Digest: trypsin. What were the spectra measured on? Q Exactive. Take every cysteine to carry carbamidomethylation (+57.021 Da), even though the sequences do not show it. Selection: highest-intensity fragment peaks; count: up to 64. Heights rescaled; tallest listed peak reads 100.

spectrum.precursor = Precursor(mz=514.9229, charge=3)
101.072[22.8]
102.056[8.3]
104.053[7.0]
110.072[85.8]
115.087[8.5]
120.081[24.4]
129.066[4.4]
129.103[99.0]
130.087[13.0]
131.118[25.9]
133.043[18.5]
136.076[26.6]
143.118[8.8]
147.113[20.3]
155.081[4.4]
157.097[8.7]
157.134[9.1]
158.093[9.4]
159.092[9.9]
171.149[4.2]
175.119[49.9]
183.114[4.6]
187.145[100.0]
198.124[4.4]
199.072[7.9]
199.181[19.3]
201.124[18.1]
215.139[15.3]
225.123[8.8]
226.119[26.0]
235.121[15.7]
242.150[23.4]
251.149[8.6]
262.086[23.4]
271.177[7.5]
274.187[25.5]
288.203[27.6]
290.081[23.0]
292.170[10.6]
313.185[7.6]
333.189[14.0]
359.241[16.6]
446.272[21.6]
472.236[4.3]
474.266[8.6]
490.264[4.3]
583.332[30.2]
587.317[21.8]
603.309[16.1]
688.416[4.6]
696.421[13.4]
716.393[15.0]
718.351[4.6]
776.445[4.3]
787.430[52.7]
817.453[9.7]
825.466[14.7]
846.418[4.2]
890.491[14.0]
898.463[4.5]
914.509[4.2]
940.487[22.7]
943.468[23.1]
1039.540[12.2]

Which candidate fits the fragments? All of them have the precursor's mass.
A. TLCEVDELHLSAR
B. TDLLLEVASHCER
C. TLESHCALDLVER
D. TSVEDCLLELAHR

The answer is TLCEVDELHLSAR, option A. Totals of matched b and y ions: 9 for A, 1 for B, 2 for C and 1 for D.

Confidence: very high
Annotation:
mz,ion
175.12,y1
333.19,y3
446.27,y4
583.33,y5
292.17,y5 2+
696.42,y6
825.47,y7
940.49,y8
215.14,b2
158.09,y1-NH3
187.15,a2
102.06,immonium E
110.07,immonium H
133.04,immonium C(cam)